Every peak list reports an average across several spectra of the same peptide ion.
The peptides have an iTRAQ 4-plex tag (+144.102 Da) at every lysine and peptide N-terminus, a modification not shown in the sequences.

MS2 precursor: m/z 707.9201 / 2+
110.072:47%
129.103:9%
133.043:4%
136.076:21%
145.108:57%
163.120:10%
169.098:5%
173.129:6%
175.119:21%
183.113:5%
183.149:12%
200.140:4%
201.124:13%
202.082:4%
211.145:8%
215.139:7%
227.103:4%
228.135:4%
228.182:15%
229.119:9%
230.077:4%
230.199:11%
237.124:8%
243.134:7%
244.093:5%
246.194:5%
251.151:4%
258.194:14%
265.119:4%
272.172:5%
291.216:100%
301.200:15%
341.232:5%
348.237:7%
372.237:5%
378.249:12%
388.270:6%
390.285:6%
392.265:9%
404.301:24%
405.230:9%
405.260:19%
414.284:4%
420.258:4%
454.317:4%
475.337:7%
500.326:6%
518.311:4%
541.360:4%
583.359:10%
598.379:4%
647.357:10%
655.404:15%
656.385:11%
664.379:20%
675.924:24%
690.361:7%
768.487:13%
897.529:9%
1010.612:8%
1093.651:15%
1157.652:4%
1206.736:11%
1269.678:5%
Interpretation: IM[Oxidation]IEIGGHIK (confidence 0.99)
Modified residues: oxidation on M2
Calculated mass: 1413.8257 Da
Explained intensity: 53%
Peak assignments: 110.072 is H immonium | 145.108 is intact tag | 228.135 is int IGG | 230.199 is a(1) | 258.194 is b(1) | 291.216 is y(1) | 341.232 is b(2)-CH4SO | 404.301 is y(2) | 405.230 is b(2) | 454.317 is b(3)-CH4SO | 518.311 is b(3) | 541.360 is y(3) | 583.359 is b(4)-CH4SO | 598.379 is y(4) | 647.357 is b(4) | 655.404 is y(5) | 675.924 is precursor-CH4SO^2+ | 768.487 is y(6) | 897.529 is y(7) | 1010.612 is y(8) | 1093.651 is y(9)-CH4SO | 1157.652 is y(9)

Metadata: organism=Plasmodium falciparum. Peptide fragmentation: HCD.